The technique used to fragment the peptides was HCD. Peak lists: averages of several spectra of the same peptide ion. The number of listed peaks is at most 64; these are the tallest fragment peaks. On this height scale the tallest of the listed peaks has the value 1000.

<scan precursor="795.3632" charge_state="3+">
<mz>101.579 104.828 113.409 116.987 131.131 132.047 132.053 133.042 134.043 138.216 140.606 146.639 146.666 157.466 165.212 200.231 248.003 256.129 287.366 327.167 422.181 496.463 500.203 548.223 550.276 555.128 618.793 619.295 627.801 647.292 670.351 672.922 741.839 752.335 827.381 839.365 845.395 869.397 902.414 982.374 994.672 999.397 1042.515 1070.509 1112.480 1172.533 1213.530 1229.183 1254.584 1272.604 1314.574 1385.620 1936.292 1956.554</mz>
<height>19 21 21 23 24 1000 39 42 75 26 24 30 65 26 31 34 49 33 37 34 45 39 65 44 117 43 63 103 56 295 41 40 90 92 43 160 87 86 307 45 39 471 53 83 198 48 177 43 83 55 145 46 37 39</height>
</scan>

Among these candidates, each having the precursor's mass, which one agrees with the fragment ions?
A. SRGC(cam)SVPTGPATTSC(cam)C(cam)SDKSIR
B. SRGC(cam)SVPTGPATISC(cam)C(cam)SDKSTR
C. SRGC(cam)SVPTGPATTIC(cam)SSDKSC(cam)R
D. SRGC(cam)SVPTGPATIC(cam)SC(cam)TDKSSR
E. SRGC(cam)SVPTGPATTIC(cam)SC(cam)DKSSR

Option C. For the b and y ions, the match counts are 12 for A, 10 for B, 18 for C, 10 for D and 16 for E.

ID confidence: 99%
Peak labels: 133.042 [imm C(cam)]; 256.129 [internal PTG]; 327.167 [internal TGPA]; 422.181 [y3]; 500.203 [y8²⁺]; 548.223 [b5]; 550.276 [y4]; 619.295 [a6]; 627.801 [b13-H2O²⁺]; 647.292 [b6]; 741.839 [y13²⁺]; 752.335 [y6]; 827.381 [b8-H2O]; 839.365 [y7]; 845.395 [b8]; 869.397 [y16²⁺]; 902.414 [b9]; 982.374 [y8-NH3]; 999.397 [y8]; 1042.515 [a11]; 1070.509 [b11]; 1112.480 [y9]; 1213.530 [y10]; 1254.584 [b13-H2O]; 1272.604 [b13]; 1314.574 [y11]; 1385.620 [y12]